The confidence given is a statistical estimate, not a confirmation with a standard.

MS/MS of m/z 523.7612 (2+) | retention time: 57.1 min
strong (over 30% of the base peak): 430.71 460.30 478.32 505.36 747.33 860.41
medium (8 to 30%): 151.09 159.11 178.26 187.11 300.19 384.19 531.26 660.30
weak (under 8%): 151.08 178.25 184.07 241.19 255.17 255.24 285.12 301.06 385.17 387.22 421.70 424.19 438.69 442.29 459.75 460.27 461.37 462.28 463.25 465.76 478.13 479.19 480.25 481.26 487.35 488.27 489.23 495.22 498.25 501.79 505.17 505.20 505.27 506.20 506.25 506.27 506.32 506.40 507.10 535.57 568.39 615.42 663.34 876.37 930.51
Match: SVISEFVEH (99%)
Mass error: -0.2 ppm
Measured neutral mass: 1045.508 Da
Order not fixed by the main ion series: S1-V2, E8-H9
Annotated peaks: 159.11 -> a(2) | 187.11 -> b(2) | 285.12 -> y(2) | 300.19 -> b(3) | 384.19 -> y(3) | 387.22 -> b(4) | 421.70 -> y(7)-H2O²⁺ | 430.71 -> y(7)²⁺ | 498.25 -> b(5)-H2O | 531.26 -> y(4) | 660.30 -> y(5) | 663.34 -> b(6) | 747.33 -> y(6) | 860.41 -> y(7)

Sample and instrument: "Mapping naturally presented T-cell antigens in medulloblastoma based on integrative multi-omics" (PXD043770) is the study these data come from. Source organism: Homo sapiens. The sample: material: brain tumor tissue; clinical group: medulloblastoma; extract: HLA class I immunoprecipitation (W6/32). The peptides under study were measured in the absence of a protease digestion step. For these measurements the instrument was Orbitrap Fusion Lumos and fragmentation was done by CID.